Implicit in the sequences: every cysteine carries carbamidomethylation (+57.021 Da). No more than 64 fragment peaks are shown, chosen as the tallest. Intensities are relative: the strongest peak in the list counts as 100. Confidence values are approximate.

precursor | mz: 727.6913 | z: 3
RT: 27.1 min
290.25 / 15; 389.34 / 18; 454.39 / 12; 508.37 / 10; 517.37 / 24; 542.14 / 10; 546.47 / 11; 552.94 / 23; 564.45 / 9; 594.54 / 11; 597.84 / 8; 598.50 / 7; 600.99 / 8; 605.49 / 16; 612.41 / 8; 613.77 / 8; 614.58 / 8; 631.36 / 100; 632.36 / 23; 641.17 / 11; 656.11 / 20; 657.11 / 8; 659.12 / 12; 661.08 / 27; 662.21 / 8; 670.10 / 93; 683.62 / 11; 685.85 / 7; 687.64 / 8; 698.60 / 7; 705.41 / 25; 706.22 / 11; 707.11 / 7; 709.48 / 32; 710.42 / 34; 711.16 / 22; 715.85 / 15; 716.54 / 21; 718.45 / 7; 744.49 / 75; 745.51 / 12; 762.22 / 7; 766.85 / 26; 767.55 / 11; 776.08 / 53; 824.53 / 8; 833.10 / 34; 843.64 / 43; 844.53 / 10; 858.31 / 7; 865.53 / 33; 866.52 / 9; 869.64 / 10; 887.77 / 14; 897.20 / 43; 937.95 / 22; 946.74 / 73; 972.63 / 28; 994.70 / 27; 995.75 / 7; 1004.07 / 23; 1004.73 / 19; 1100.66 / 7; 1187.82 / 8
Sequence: AM[+15.9949]AKQYGVESQEVLNQVDR
Assignment confidence: 0.99
Calculated mass: 2180.0532 Da | Bond coverage: 12 of 18 | Protein: Protein YukE (yukE, C0SP85) | Protein positions: 14-32 | Taxon: Bacillus subtilis | Neutral mass: 2180.052 Da
Assignments:
m/z 389.34: y3
m/z 517.37: y4
m/z 631.36: y5
m/z 744.49: y6
m/z 843.64: y7
m/z 972.63: y8
m/z 1100.66: y9
m/z 1187.82: y10
m/z 594.54: y10^2+
m/z 659.12: y11^2+
m/z 546.47: b5
m/z 709.48: b6
m/z 865.53: b8
m/z 994.70: b9
m/z 605.49: b11^2+
m/z 670.10: b12^2+
m/z 776.08: b14^2+
m/z 833.10: b15^2+
m/z 897.20: b16^2+
m/z 1004.07: b18^2+
m/z 661.08: b12-H2O^2+
m/z 710.42: b13-H2O^2+
m/z 290.25: y2 or b3
m/z 946.74: y16^2+ or b17^2+
m/z 632.36: y5 iso1
m/z 745.51: y6 iso1
m/z 844.53: y7 iso1
m/z 866.52: b8 iso1
m/z 995.75: b9 iso1

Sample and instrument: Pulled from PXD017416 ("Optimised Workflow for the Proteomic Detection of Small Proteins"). Organism: Bacillus subtilis subsp. subtilis str. 168. It compares small protein enrichment on small-pore solid phase material, alternative proteases to trypsin (Lys-C, Arg-C, chymotrypsin) and a proteogenomic search database, and applies the protocol to cells grown under 14 conditions. Recorded for this sample: strain: 168 trp+; material: cells (intracellular proteins); extract: Arg-C digest; method: LTQ Orbitrap Elite, CID. Proteins were subjected to digestion with trypsin. Note that fragmentation was by CID. Fragment m/z values are accurate only to about 0.5.